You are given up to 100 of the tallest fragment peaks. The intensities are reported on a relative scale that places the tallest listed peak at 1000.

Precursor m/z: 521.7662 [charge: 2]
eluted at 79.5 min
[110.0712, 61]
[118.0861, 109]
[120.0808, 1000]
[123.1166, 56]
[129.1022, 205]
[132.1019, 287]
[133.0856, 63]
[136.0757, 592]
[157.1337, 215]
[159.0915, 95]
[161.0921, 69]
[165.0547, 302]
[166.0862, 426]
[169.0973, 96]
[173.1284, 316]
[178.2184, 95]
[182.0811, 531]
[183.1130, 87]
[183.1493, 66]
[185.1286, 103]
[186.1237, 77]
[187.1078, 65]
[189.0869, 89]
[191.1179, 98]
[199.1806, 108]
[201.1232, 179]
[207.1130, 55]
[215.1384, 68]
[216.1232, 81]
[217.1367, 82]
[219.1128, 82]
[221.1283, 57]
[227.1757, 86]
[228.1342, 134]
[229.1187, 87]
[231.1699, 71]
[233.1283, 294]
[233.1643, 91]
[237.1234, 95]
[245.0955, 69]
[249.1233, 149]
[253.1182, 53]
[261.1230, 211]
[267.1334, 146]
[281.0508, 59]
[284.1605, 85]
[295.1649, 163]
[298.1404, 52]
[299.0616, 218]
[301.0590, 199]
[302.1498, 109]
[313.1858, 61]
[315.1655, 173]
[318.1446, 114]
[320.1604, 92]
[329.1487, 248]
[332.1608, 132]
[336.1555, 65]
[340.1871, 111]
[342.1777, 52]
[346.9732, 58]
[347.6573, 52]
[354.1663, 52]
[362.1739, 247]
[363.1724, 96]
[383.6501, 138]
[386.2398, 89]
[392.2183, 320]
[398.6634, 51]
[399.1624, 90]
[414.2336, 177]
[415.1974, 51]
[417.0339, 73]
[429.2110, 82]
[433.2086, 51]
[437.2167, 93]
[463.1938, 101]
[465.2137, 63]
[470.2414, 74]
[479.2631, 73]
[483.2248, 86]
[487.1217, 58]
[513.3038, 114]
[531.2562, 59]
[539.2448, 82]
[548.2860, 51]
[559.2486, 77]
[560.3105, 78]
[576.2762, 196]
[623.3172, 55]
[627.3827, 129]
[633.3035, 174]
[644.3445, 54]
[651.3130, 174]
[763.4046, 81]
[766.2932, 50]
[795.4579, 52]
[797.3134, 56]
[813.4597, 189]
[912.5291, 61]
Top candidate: FATYPAPYL
Estimated confidence: very strong, 99%
Molecular formula: C53H71N9O13
Intensity explained: 31%
Residues whose order the peaks leave open: F1-A2, P5-A6
Fragment annotation: 120.0808 (imm. F), 132.1019 (y_1), 136.0757 (imm. Y), 191.1179 (a_2), 219.1128 (b_2), 295.1649 (y_2), 302.1498 (b_3-H2O), 318.1446 (ATY-H2O internal), 320.1604 (b_3), 332.1608 (YPA internal), 336.1555 (ATY internal), 362.1739 (TYP internal), 392.2183 (y_3), 429.2110 (YPAP internal), 433.2086 (ATYP internal), 465.2137 (b_4-H2O), 483.2248 (b_4), 560.3105 (y_5), 623.3172 (a_6), 633.3035 (b_6-H2O), 651.3130 (b_6)

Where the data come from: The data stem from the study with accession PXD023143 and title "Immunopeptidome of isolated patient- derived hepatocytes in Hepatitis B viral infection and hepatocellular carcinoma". The specimen is from Homo sapiens. Recorded for this sample: extract: HLA-I bound peptides (immunoprecipitation). Which protease was used? None; the peptides were measured undigested. The fragmentation method was HCD, and the measurements were made on Orbitrap Fusion Lumos.